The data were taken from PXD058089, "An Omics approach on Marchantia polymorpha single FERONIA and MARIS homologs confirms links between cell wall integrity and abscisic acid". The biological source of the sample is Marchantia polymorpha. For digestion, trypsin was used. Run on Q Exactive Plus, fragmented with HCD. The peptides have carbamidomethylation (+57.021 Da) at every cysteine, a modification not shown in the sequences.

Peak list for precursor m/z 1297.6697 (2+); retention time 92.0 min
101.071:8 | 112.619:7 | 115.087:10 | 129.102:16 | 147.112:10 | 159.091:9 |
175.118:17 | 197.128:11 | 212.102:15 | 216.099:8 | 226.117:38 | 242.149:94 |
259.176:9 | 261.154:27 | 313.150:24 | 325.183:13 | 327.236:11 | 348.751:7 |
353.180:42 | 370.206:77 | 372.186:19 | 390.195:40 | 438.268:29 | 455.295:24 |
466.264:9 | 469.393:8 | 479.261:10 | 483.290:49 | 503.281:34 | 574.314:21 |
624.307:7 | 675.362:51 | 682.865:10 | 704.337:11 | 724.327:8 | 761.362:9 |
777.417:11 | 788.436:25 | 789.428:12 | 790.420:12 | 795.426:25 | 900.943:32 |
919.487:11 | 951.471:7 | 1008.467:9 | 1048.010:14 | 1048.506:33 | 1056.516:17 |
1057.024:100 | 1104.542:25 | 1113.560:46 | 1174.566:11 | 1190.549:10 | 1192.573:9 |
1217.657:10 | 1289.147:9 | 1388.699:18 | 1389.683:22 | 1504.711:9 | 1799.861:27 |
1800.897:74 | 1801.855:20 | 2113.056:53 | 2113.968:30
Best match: GAIQLPNTPAQDGNLGQMITAIENK - 0.99
Modifications: none | Elemental formula: C110H184N32O38S | Matched intensity: 54% | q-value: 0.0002 | From protein: AB hydrolase-1 domain-containing protein (AXG93_2818s1040, A0A176VXD8) | Location: 86-110 | Organism: Marchantia polymorpha | Measured neutral mass: 2593.325 Da | Order not shown by the fragments: G1-I3, P6-T8, P9-D12, G13-N14, L15-Q17
Ion assignments:
a2: 101.071
y1-H2O: 129.102
y1: 147.112
PN internal: 212.102
b3: 242.149
y2: 261.154
PNT internal: 313.150
LPN internal: 325.183
b4-NH3: 353.180
b4: 370.206
y3-H2O: 372.186
y3: 390.195
a5: 455.295
b5-NH3: 466.264
b5: 483.290
y4: 503.281
y5: 574.314
y6: 675.362
b8-H2O: 777.417
y7: 788.436
b8: 795.426
y8: 919.487
y20-NH3 2+: 1048.010
y20-NH3 2+ isotope: 1048.506
y20 2+: 1056.516
y21-NH3 2+: 1104.542
y11: 1217.657
p-NH3 2+: 1289.147
y13: 1388.699
y17: 1799.861